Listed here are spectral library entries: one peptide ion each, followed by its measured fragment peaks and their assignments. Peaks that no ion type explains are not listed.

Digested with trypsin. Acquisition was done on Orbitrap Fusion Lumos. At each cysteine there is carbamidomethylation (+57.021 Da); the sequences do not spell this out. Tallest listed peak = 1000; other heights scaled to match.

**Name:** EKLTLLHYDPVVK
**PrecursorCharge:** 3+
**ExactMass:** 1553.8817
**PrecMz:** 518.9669
> 110.07 361 "immonium H"
> 129.10 1000 "y1-H2O"
> 130.09 257 "y1-NH3"
> 136.07 76 "immonium Y"
> 147.11 380 "y1"
> 169.13 116 "internal-PV-CO"
> 187.14 84 "internal-LT-CO"
> 197.13 160 "internal-PV"
> 215.14 131 "internal-LT"
> 240.13 462 "b2-H2O"
> 246.18 329 "y2"
> 296.20 96 "internal-PVV"
> 353.22 172 "b3-H2O"
> 416.16 175 "internal-HYD"
> 442.30 753 "y4"
> 529.24 68 "internal-LHYD"
> 557.32 101 "y5"
> 567.35 102 "b5-H2O"
> 596.82 90 "b10-H2O++"
> 680.43 65 "b6-H2O"
> 720.39 395 "y6"
> 857.45 816 "y7"
> 970.53 305 "y8"
> 1083.62 126 "y9"
> 1095.58 460 "b9-H2O"
> 1184.66 278 "y10"
> 1291.70 157 "b11-H2O"
> 1297.75 360 "y11"
ID confidence: very high, 99%

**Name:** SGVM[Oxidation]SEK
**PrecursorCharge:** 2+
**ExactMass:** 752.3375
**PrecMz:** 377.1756
> 102.05 133 "immonium E"
> 117.07 275 "a2"
> 129.10 1000 "y1-H2O"
> 130.09 395 "y1-NH3"
> 145.06 221 "b2"
> 147.11 666 "y1"
> 244.13 102 "b3"
> 258.14 119 "y2-H2O"
> 276.15 110 "y2"
> 363.19 388 "y3"
> 446.22 566 "y4-CH4SO"
> 510.22 684 "y4"
> 545.29 245 "y5-CH4SO"
> 602.31 389 "y6-CH4SO"
> 609.29 154 "y5"
> 648.30 99 "y6-H2O"
> 666.31 312 "y6"
ID confidence: very high, 99%

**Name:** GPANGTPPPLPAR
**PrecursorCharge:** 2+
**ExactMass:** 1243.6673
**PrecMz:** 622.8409
> 127.09 55 "a2"
> 155.08 69 "b2"
> 175.12 56 "y1"
> 226.12 50 "b3"
> 325.70 41 "y6++"
> 340.16 35 "b4"
> 343.21 51 "y3"
> 380.16 36 "b5-NH3"
> 481.20 80 "b6-NH3"
> 553.34 68 "y5"
> 650.40 136 "y6"
> 730.42 35 "y7-NH3"
> 747.45 1000 "y7"
> 848.50 57 "y8"
> 905.52 89 "y9"
> 1019.55 91 "y10"
> 1090.60 59 "y11"
> 1244.67 43 "parent"
ID confidence: very high, 99%

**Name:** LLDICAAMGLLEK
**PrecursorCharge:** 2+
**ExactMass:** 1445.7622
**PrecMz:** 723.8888
> 133.04 88 "immonium C(cam)"
> 147.11 80 "y1"
> 199.18 852 "a2"
> 201.12 252 "internal-LD-CO"
> 227.18 371 "b2"
> 229.12 104 "internal-LD"
> 232.07 45 "internal-CA"
> 258.14 98 "y2-H2O"
> 274.12 68 "internal-IC"
> 276.16 103 "y2"
> 302.15 38 "internal-MGL"
> 303.11 126 "internal-CAA"
> 342.20 1000 "b3"
> 373.19 46 "internal-AMGL"
> 389.15 89 "internal-DIC"
> 389.24 224 "y3"
> 460.19 69 "internal-DICA"
> 502.23 104 "internal-LDIC"
> 502.32 99 "y4"
> 559.34 375 "y5"
> 615.31 40 "b5"
> 690.38 299 "y6"
> 761.42 393 "y7"
> 992.49 952 "y9"
> 1105.57 236 "y10"
> 1220.60 359 "y11"
> 1333.69 39 "y12"
ID confidence: very high, 99%

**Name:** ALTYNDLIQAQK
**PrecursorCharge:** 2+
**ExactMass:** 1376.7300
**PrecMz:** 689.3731
> 129.10 136 "y1-H2O"
> 130.09 79 "y1-NH3"
> 136.08 258 "immonium Y"
> 147.11 178 "y1"
> 157.13 950 "a2"
> 185.13 611 "b2"
> 200.10 84 "internal-QA"
> 215.14 86 "internal-LT"
> 237.12 722 "internal-TY-CO"
> 242.15 98 "internal-IQ"
> 257.16 81 "y2-H2O"
> 258.14 138 "y2-NH3"
> 265.12 143 "internal-TY"
> 268.16 302 "b3-H2O"
> 275.17 163 "y2"
> 286.18 348 "b3"
> 328.16 73 "internal-QAQ"
> 343.16 182 "internal-NDL"
> 346.21 454 "y3"
> 393.14 122 "internal-YND"
> 456.25 183 "y8-H2O++"
> 457.24 315 "y4-NH3"
> 474.27 620 "y4"
> 494.19 109 "internal-TYND"
> 506.22 74 "internal-YNDL"
> 587.35 472 "y5"
> 700.44 350 "y6"
> 815.46 453 "y7"
> 912.48 165 "y8-NH3"
> 929.50 1000 "y8"
> 1075.53 58 "y9-NH3"
> 1092.56 492 "y9"
> 1176.59 68 "y10-NH3"
> 1193.61 448 "y10"
ID confidence: very high, 99%

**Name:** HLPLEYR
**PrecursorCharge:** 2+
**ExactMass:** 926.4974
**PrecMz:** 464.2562
> 102.05 49 "immonium E"
> 110.07 328 "immonium H"
> 136.08 194 "immonium Y"
> 175.12 126 "y1"
> 223.15 561 "a2"
> 251.15 383 "b2"
> 338.18 251 "y2"
> 563.28 60 "y4-NH3"
> 660.33 46 "y5-NH3"
> 677.36 1000 "y5"
> 790.45 103 "y6"
ID confidence: high, 95%